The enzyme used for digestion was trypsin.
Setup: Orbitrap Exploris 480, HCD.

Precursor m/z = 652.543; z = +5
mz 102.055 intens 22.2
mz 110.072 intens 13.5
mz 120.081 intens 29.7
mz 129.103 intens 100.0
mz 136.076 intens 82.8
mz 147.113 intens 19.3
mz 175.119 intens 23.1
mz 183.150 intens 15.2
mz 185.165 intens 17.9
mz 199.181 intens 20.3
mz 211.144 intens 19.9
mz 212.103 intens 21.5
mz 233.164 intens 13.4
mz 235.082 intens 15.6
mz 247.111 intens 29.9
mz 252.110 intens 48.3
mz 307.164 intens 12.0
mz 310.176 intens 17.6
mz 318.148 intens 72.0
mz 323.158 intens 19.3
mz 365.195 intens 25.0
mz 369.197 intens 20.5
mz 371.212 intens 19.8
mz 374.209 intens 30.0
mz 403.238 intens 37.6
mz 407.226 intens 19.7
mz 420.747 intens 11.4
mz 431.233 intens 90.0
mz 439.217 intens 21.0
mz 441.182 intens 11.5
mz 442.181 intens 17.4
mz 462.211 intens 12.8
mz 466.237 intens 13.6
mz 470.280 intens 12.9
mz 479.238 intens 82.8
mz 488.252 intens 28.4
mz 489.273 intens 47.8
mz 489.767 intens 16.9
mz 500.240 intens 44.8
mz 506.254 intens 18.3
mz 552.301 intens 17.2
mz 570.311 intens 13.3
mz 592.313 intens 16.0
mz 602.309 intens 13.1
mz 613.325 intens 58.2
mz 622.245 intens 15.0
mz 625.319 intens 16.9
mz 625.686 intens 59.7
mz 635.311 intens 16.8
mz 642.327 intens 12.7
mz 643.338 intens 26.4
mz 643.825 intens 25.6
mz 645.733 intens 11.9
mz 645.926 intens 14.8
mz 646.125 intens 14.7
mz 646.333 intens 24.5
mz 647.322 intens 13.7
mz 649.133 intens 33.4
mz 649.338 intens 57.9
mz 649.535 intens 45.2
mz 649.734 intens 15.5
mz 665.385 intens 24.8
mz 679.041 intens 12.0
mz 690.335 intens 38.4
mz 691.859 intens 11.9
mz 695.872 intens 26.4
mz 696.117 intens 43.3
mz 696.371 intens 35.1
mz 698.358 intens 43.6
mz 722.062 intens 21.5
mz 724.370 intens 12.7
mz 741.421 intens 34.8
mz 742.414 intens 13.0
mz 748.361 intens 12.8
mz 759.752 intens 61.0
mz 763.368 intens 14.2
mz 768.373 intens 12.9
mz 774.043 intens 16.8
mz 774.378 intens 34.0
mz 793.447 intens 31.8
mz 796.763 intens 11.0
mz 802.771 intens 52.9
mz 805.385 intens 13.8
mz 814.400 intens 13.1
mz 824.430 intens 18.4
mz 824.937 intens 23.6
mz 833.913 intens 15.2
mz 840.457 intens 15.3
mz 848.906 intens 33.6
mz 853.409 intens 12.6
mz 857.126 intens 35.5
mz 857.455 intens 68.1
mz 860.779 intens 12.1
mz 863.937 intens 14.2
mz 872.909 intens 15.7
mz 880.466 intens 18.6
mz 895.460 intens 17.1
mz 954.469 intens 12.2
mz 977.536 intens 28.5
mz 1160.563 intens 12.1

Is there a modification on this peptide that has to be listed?
Modifications to report: none.

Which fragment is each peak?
{"y1 +R": 175.119, "y3 +GH": 369.197, "y4 +M": 500.240, "y5 +I": 613.325, "y5^2": 307.164, "y6 +K": 741.421, "y6^2": 371.212, "y7^2 +V": 420.747, "y8^2 +V": 470.280, "y10^2 +ED": 592.313, "y12^2 +PD": 698.358, "y17^3": 679.041, "y18^3 +E": 722.062, "y19^3 +L": 759.752, "y20^3 +E": 802.771, "y21^3 +Y": 857.126, "b2 +NH": 252.110, "b3 +L": 365.195, "b4 +N": 479.238, "b6 +PN": 690.335, "b7 +Y": 853.409, "b19^2": 1160.563, "b19^3": 774.043, "b2-NH3": 235.082, "b4-NH3": 462.211, "b12-H2O^2": 724.370, "p-NH3^5": 649.133, "imm E": 102.055, "imm H": 110.072, "imm Y": 136.076, "p-NH3^5 iso1": 649.338, "p-NH3^5 iso2": 649.535, "p-NH3^5 iso3": 649.734, "b19^3 iso1": 774.378, "y21^3 iso1": 857.455}

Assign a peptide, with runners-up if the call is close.
NHLNPNYELEKLREIPDEDVVKIMGHR
Conf.: confident
Competing matches: none in contention

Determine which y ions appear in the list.
y1, y3, y4, y5, y6, y7, y8, y10, y12, y17, y18, y19, y20 and y21.

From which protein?
Methyl-coenzyme M reductase subunit gamma (mcrG, Q6LWZ6, Methanococcus maripaludis), residues 20 to 46.

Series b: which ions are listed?
b2, b3, b4, b6, b7 and b19.